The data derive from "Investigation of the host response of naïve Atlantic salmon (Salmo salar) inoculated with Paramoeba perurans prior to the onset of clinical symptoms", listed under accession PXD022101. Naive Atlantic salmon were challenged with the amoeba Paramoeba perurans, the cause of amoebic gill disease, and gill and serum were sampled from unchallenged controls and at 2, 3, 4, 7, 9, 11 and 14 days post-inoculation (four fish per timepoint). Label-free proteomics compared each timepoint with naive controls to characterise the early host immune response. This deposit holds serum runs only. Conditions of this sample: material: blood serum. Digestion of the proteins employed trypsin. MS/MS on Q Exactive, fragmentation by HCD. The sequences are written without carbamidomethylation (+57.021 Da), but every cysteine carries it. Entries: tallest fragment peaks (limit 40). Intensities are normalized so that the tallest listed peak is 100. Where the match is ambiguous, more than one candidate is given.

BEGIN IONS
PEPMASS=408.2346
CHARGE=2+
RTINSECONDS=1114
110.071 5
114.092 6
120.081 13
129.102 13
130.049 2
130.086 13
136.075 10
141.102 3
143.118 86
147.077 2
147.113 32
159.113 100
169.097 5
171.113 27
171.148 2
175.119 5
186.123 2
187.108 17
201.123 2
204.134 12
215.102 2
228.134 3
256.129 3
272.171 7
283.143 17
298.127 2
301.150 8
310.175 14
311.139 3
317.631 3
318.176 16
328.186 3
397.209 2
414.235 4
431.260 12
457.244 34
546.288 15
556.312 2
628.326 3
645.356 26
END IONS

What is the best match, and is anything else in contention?
AVVDINGK
Confidence in the match: confident

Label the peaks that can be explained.
- y1, 147.113
- y2, 204.134
- y3, 318.176
- y4, 431.260
- y5, 546.288
- y6, 645.356
- b2, 171.113
- y1-H2O, 129.102
- y1-NH3, 130.086
- y2-H2O, 186.123
- y2-NH3, 187.108
- y3-NH3, 301.150
- y4-NH3, 414.235
- y6-NH3, 628.326
- a2, 143.118
- int VD, 215.102
- int IN, 228.134
- int VDI, 328.186

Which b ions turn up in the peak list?
b2.

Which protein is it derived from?
Complement C4 (LOC106573398, A0ABM3EVL7), residues 770 to 777.

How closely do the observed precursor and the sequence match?
The error is -0.3 ppm relative to the theoretical m/z of 408.2347.